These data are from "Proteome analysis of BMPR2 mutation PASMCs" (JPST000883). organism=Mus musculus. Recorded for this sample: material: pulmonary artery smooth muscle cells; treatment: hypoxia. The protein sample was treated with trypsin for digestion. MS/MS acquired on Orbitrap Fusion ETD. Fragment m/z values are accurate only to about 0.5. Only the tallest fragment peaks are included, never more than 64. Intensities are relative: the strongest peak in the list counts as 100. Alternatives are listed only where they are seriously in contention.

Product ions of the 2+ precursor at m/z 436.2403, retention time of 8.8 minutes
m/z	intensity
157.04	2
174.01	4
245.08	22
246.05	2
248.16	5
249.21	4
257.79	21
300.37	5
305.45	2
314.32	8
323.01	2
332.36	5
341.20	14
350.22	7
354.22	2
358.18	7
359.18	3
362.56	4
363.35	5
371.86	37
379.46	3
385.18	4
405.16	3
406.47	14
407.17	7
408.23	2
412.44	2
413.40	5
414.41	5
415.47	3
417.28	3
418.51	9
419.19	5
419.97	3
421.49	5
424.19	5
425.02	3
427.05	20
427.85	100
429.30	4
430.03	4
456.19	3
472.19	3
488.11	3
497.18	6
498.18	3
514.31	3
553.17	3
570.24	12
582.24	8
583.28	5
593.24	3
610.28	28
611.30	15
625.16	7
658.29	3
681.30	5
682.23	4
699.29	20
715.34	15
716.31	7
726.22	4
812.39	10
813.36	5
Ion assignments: 245.08 (y2 +PE), 658.29 (y6), 715.34 (y7 +G), 314.32 (b6++), 610.28 (b6-NH3), 257.79 (y4++ or b5++), 341.20 (b4-NH3 or y3-NH3), 427.05 (parent-H2O++), 611.30 (b6-NH3 isotope), 716.31 (y7 isotope)
Candidate: RGGSRLPE
Match probability: 0.99
Mods: none; Monoisotopic mass: 870.4672 Da; Intensity explained: 28%; Bond coverage: 3 of 7; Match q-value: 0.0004; Protein: Translocator protein (Tspo, P50637); Residues: 162-169; Species: Mus musculus